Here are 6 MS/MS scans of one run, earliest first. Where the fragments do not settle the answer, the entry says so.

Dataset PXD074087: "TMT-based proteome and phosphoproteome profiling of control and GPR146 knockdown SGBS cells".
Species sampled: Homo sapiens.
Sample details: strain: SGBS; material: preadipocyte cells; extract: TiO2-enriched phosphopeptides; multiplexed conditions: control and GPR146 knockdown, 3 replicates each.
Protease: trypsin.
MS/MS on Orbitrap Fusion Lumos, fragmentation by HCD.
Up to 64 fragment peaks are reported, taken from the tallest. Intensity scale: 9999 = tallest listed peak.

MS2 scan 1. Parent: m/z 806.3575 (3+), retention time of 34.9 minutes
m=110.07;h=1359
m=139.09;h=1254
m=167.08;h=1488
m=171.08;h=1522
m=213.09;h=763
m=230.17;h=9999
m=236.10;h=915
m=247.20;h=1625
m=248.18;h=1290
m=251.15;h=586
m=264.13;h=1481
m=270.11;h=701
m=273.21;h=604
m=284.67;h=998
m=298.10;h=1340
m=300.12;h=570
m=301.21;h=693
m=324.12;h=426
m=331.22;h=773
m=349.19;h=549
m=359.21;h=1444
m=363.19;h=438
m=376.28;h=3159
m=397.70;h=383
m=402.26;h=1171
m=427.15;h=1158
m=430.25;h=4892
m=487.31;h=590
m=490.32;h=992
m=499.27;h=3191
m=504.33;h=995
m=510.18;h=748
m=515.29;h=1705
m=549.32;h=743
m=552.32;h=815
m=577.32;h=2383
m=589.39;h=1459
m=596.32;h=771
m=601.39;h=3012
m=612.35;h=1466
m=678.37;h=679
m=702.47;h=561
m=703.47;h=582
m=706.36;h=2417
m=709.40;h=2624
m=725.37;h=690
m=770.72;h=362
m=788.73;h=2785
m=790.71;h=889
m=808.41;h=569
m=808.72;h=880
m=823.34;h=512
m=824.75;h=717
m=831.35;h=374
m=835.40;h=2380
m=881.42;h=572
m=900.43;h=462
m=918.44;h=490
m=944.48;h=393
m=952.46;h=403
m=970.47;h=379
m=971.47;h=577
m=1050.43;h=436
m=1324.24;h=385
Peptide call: [TMT6plex]-EAFEEM[Oxidation]EGTSPSS[Phospho]PPPSGVR selected as M+1 (prob. 0.50) / [TMT6plex]-EAFEEM[Oxidation]EGTS[Phospho]PSSPPPSGVR selected as M+1 (prob. 0.25) / [TMT6plex]-EAFEEM[Oxidation]EGTSPS[Phospho]SPPPSGVR selected as M+1 (prob. 0.10) / [TMT6plex]-EAFEEM[Oxidation]EGT[Phospho]SPSSPPPSGVR selected as M+1 (prob. 0.05)
Protein match: Tensin-1 (TNS1, Q9HBL0); Residues: 1076-1095; Measured neutral mass: 2416.051 Da (M+1 peak)
Matched peaks, taking the likeliest candidate: 515.29 [y5], 612.35 [y6], 709.40 [y7], 359.21 [b1], 430.25 [b2], 577.32 [b3], 706.36 [b4], 835.40 [b5], 918.44 [b6-CH4SO], 331.22 [a1], 402.26 [a2], 549.32 [a3], 678.37 [a4], 230.17 [whole tag]

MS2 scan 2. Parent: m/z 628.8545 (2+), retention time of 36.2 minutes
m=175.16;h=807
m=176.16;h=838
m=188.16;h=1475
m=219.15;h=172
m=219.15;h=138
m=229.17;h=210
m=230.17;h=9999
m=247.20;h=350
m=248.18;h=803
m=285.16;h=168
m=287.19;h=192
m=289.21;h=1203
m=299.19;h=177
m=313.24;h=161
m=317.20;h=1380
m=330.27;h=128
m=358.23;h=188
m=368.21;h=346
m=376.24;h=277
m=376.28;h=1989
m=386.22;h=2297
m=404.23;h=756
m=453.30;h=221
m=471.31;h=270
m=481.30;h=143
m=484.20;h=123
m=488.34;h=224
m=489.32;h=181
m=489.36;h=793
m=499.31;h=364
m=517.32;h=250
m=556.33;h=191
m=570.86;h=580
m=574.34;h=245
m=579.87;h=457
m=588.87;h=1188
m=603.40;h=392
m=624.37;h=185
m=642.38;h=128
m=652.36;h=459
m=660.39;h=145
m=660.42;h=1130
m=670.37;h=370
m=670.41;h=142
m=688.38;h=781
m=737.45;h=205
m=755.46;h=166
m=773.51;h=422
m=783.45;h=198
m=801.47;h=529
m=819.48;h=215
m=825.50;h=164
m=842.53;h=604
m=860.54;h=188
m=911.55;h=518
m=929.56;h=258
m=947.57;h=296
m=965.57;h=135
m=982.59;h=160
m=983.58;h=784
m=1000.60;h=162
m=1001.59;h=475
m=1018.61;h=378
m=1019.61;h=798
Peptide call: [TMT6plex]-SS[Phospho]LGNLK[TMT6plex] (prob. 0.85) / [TMT6plex]-S[Phospho]SLGNLK[TMT6plex] (prob. 0.15)
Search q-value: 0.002; Protein match: Liprin-beta-1 (PPFIBP1, Q86W92); Residues: 465-471; Measured neutral mass: 1255.694 Da
Matched peaks, taking the likeliest candidate: 376.28 [y1], 489.36 [y2], 603.40 [y3], 660.42 [y4], 773.51 [y5], 317.20 [b1], 484.20 [b2], 842.53 [y6-H3PO4], 386.22 [b2-H3PO4], 499.31 [b3-H3PO4], 556.33 [b4-H3PO4], 670.37 [b5-H3PO4], 783.45 [b6-H3PO4], 289.21 [a1], 579.87 [precursor-H3PO4²⁺], 285.16 [LGN internal], 230.17 [whole tag]

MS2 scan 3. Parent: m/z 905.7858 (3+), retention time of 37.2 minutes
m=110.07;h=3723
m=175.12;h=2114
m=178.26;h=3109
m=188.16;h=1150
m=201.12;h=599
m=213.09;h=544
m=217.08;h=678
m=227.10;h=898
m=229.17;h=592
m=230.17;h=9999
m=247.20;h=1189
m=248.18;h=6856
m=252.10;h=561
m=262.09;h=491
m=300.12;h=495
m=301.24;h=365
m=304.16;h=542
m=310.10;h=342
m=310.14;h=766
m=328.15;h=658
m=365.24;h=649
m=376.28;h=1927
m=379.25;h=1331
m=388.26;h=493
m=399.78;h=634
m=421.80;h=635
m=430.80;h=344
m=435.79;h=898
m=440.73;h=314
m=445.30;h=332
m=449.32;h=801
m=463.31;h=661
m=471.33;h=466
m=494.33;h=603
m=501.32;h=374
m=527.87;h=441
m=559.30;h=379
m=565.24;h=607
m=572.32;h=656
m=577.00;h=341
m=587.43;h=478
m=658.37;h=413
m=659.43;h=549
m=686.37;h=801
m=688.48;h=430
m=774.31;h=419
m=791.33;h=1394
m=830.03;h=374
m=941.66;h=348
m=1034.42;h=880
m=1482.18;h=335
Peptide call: [TMT6plex]-K[TMT6plex]TSLVIVES[Phospho]ADN[Deamidated]QPETC[Carbamidomethyl]ER (prob. 0.40) / [TMT6plex]-K[TMT6plex]TSLVIVES[Phospho]ADNQ[Deamidated]PETC[Carbamidomethyl]ER (prob. 0.20) / [TMT6plex]-K[TMT6plex]TS[Phospho]LVIVESADNQPETC[Carbamidomethyl]ER selected as M+1 (prob. 0.15) / [TMT6plex]-K[TMT6plex]TSLVIVES[Phospho]ADNQPETC[Carbamidomethyl]ER selected as M+1 (prob. 0.15)
Protein match: Ankyrin-2 (ANK2, Q01484); Residues: 3843-3861; Measured neutral mass: 2714.336 Da
Matched peaks, taking the likeliest candidate: 175.12 [y1], 304.16 [y2], 565.24 [y4], 791.33 [y6], 1034.42 [y8], 587.43 [b1], 688.48 [b2], 388.26 [b3²⁺], 494.33 [b5²⁺], 774.31 [y6-NH3], 379.25 [b3-H2O²⁺], 435.79 [b4-H2O²⁺], 230.17 [whole tag]

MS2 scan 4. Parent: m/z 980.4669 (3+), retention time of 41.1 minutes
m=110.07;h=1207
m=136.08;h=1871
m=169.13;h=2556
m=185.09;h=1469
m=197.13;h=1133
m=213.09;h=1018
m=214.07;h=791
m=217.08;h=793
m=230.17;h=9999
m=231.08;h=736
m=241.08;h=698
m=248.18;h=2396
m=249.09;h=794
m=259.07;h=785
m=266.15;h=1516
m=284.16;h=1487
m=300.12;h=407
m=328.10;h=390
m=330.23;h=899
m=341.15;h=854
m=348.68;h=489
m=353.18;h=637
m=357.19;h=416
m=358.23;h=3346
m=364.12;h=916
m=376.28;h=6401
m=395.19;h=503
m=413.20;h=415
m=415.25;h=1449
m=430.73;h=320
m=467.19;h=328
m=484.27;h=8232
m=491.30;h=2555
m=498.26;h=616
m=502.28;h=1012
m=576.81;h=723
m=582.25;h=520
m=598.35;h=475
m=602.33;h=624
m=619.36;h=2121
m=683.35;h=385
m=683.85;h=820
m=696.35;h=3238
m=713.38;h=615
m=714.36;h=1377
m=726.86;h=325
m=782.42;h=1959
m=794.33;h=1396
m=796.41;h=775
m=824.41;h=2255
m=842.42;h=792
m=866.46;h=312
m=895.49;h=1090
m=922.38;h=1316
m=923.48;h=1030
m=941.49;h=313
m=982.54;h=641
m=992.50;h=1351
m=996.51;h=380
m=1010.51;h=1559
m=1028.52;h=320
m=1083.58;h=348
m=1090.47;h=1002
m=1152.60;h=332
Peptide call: [TMT6plex]-QGS[Phospho]PDQVSPVSEM[Oxidation]TSTSLYQDK[TMT6plex] selected as M+1 (prob. 0.99)
Protein match: Microtubule-associated protein 1B (MAP1B, P46821); Residues: 1436-1457; Measured neutral mass: 2938.379 Da (M+1 peak)
Matched peaks: 376.28 [y1], 491.30 [y2], 619.36 [y3], 782.42 [y4], 982.54 [y6], 1083.58 [y7], 358.23 [b1], 415.25 [b2], 582.25 [b3], 794.33 [b5], 922.38 [b6], 602.33 [y3-NH3], 576.81 [y8-H2O²⁺], 484.27 [b3-H3PO4], 696.35 [b5-H3PO4], 824.41 [b6-H3PO4], 923.48 [b7-H3PO4], 1010.51 [b8-H3PO4], 1090.47 [b8-H2O], 330.23 [a1], 169.13 [PV-CO internal], 185.09 [SP internal], 197.13 [PV internal], 213.09 [PD internal], 217.08 [SE internal], 231.08 [M[Oxidation]T-H2O internal], 249.09 [M[Oxidation]T internal], 266.15 [VSP-H2O internal], 284.16 [VSP internal], 341.15 [PDQ internal], 364.12 [SEM[Oxidation] internal], 413.20 [PVSE internal], 136.08 [imm(Y)], 230.17 [whole tag]

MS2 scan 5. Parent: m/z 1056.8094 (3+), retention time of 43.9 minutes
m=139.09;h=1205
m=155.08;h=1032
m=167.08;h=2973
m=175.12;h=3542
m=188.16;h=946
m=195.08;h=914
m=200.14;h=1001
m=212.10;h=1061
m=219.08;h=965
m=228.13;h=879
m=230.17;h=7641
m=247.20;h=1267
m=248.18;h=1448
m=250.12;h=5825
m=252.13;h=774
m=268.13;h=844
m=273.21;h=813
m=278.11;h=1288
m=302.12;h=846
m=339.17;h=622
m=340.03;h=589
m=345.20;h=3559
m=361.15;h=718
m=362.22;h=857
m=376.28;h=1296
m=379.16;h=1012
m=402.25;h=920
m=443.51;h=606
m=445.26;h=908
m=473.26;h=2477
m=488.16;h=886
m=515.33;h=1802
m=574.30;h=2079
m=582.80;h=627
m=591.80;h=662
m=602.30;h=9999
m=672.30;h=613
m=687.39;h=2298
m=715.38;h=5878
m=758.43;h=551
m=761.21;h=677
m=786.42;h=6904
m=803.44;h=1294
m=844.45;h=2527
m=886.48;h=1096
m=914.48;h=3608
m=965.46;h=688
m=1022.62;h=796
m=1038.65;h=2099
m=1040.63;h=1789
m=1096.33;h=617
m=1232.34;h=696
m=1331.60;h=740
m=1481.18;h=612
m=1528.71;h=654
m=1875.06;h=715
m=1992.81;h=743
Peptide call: [TMT6plex]-DQELAQES[Phospho]PPGM[Oxidation]AGVENEDEAELNLR selected as M+2 (prob. 0.90)
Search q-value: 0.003; Protein match: Nestin (NES, P48681); Residues: 958-983; Measured neutral mass: 3167.406 Da (M+2 peak)
Matched peaks: 175.12 [y1], 402.25 [y3], 515.33 [y4], 844.45 [y7], 1331.60 [y11], 345.20 [b1], 473.26 [b2], 602.30 [b3], 715.38 [b4], 786.42 [b5], 914.48 [b6], 445.26 [a2], 574.30 [a3], 687.39 [a4], 758.43 [a5], 886.48 [a6], 155.08 [PG internal], 200.14 [LN-CO internal], 219.08 [M[Oxidation]A internal], 228.13 [LN internal], 252.13 [PPG internal], 302.12 [PGM[Oxidation] internal], 488.16 [ENED internal], 230.17 [whole tag]

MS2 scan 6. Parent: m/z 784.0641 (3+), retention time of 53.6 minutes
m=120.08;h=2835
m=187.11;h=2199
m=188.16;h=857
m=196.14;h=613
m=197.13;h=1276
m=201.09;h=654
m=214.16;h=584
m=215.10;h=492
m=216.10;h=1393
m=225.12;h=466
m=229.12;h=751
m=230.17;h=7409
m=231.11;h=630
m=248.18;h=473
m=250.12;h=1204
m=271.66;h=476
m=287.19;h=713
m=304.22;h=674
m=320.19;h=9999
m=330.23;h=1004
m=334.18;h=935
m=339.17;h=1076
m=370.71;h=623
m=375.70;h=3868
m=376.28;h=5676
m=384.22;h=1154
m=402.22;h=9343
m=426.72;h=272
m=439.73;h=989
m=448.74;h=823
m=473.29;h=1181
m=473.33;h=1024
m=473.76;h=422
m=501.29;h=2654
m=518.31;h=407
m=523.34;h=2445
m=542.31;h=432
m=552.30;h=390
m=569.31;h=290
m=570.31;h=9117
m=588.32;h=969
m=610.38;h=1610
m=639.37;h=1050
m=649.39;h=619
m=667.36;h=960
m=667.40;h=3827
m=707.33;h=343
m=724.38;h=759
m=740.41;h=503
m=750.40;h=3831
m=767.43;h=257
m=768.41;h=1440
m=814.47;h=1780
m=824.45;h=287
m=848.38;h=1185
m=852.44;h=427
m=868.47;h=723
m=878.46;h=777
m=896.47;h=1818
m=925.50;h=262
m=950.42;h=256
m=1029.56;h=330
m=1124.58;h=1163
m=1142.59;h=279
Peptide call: [TMT6plex]-GDVS[Phospho]PTQIDVSQFGSFK[TMT6plex] (prob. 0.95) / [TMT6plex]-GDVSPT[Phospho]QIDVSQFGSFK[TMT6plex] (prob. 0.05)
Protein match: Microtubule-associated protein 1B (MAP1B, P46821); Residues: 1498-1514; Measured neutral mass: 2349.170 Da
Matched peaks, taking the likeliest candidate: 376.28 [y1], 523.34 [y2], 610.38 [y3], 667.40 [y4], 814.47 [y5], 1029.56 [y7], 287.19 [b1], 402.22 [b2], 501.29 [b3], 649.39 [y4-H2O], 925.50 [y6-NH3], 570.31 [b4-H3PO4], 667.36 [b5-H3PO4], 768.41 [b6-H3PO4], 848.38 [b6-H2O], 896.47 [b7-H3PO4], 1124.58 [b9-H3PO4], 473.29 [a3], 187.11 [VS internal], 215.10 [DV internal], 216.10 [SQ internal], 229.12 [ID internal], 120.08 [imm(F)], 230.17 [whole tag]